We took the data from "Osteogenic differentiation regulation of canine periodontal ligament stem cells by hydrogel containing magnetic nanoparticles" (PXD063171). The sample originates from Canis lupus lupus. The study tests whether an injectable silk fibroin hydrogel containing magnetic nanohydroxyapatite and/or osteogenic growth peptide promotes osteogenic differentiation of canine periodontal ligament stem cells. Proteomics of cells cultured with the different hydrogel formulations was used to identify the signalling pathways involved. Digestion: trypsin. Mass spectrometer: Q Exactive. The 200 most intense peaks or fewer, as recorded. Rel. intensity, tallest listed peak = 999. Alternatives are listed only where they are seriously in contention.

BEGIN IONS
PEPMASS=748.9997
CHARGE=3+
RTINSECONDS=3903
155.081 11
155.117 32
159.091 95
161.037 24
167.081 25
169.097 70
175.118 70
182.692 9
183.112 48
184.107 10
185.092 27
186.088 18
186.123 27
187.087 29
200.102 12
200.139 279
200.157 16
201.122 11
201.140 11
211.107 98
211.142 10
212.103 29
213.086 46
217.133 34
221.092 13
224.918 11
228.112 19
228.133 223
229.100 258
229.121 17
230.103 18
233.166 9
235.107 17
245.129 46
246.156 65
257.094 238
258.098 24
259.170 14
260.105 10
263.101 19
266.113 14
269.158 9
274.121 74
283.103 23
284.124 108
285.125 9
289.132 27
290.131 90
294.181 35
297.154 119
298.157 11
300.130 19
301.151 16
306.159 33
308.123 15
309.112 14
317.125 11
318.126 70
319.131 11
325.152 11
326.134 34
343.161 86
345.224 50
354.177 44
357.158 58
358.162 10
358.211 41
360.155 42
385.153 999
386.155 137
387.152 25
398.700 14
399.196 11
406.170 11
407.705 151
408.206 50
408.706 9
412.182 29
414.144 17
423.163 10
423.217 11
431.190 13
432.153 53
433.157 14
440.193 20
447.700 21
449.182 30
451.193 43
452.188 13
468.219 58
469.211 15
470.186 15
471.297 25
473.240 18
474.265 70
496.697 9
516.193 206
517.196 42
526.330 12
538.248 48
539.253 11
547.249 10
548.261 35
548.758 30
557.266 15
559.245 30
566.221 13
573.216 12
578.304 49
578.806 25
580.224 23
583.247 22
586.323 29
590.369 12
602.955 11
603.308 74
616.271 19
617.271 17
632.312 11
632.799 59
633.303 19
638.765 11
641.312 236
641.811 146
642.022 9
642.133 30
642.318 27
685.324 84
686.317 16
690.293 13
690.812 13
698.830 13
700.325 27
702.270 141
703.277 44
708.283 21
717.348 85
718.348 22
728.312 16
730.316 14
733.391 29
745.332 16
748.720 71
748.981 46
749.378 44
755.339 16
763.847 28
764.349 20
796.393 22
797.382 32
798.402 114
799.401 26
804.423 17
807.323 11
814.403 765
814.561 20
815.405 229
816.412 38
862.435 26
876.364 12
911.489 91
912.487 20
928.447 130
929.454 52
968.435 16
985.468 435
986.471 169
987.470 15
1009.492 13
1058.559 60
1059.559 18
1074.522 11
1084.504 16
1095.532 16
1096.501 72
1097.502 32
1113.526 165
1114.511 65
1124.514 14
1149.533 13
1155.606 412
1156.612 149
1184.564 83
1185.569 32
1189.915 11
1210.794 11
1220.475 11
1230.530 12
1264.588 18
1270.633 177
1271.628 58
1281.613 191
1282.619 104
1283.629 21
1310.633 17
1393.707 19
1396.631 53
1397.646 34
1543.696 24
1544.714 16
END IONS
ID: C[Carbamidomethyl]IQ[Ammonia-loss]MWFDPAQGNPNEEVAR (0.75) or another sequence or form (0.25)
Precursor neutral mass: 2243.977 Da
Peak identities:
- imm. W, 159.091
- int(PA), 169.097
- y1, 175.118
- int(NP-CO), 184.107
- int(DP-CO), 185.092
- int(QG), 186.088
- int(AQ), 200.102
- int(NP), 212.103
- int(DP), 213.086
- y4-NH3 2+, 229.121
- int(FD-CO), 235.107
- y2, 246.156
- int(FD), 263.101
- b2, 274.121
- int(DPA), 284.124
- int(DPA) iso1, 285.125
- int(MW-CO), 290.131
- int(PAQ), 297.154
- int(PAQ) iso1, 298.157
- int(QGN), 300.130
- int(MW), 318.126
- int(MW) iso1, 319.131
- y3, 345.224
- int(PAQG), 354.177
- a3, 357.158
- int(EEV), 358.162
- int(FDP), 360.155
- b3, 385.153
- b3 iso1, 386.155
- y7-H2O 2+, 398.700
- y7-NH3 2+, 399.196
- y7 2+, 407.705
- y7 2+ iso1, 408.206
- y7 2+ iso2, 408.706
- int(DPAQ), 412.182
- int(FDPA), 431.190
- int(WFD), 449.182
- int(PAQGN), 468.219
- int(PNEE), 470.186
- y4, 474.265
- b4, 516.193
- b4 iso1, 517.196
- y10-H2O 2+, 548.261
- y10-H2O 2+ iso1, 548.758
- y10 2+, 557.266
- int(MWFD), 580.224
- y5, 603.308
- y12-H2O 2+, 632.312
- y12-NH3 2+, 632.799
- y12-NH3 2+ iso1, 633.303
- y12 2+, 641.312
- y12 2+ iso1, 641.811
- y12 2+ iso2, 642.318
- y13 2+, 698.830
- y6-NH3, 700.325
- b5, 702.270
- b5 iso1, 703.277
- y6, 717.348
- y6 iso1, 718.348
- y14-NH3 2+, 763.847
- y14-NH3 2+ iso1, 764.349
- y7-H2O, 796.393
- y7-NH3, 797.382
- y7, 814.403
- y7 iso1, 815.405
- y7 iso2, 816.412
- y8, 928.447
- y8 iso1, 929.454
- y9-NH3, 968.435
- y9, 985.468
- y9 iso1, 986.471
- y9 iso2, 987.470
- y10-NH3, 1096.501
- y10-NH3 iso1, 1097.502
- y10, 1113.526
- y11, 1184.564
- y11 iso1, 1185.569
- y12-NH3, 1264.588
- y12, 1281.613
- y12 iso1, 1282.619
- y12 iso2, 1283.629
- y13, 1396.631
- y13 iso1, 1397.646
- y14, 1543.696